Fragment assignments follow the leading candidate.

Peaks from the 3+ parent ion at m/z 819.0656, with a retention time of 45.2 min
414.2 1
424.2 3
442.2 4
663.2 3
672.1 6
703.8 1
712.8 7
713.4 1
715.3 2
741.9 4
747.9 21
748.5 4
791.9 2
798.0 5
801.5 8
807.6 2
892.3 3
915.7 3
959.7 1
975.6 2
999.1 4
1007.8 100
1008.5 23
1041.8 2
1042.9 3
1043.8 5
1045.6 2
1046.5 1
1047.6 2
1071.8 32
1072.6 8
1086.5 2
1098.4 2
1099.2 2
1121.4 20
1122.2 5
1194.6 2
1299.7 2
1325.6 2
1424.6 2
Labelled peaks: 915.7 = y15 2+, 1007.8 = y17 2+, 1042.9 = y18 2+, 1071.8 = y19 2+, 1121.4 = y20 2+, 747.9 = y20 3+, 442.2 = b5, 424.2 = b5-H2O
Potential peptides:
#1 TLVGAPSPKDQQM[+15.9949]EDQYFGSIK	fairly confident
Modified residues: oxidation on M13 | Elemental formula: C107H167N27O37S | Theoretical neutral mass: 2454.1737 Da | Matched intensity: 61% | Order not fixed by the main ion series: T1-L2, P6-S7, P8-K22

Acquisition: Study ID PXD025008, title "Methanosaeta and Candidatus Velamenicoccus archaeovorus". Recorded for this sample: run type: fraction series; organism: Methanosaeta and Candidatus Velamenicoccus archaeovorus (enrichment culture); material: cells; medium: methanogenic medium with limonene as carbon source; extract: 10 000 S pellet (10kS cells); fraction: gel slice 01. The enzyme used for digestion was trypsin. Run on LTQ Orbitrap Velos, fragmented with CID. Low-resolution MS/MS; allow 0.5 m/z on fragment masses.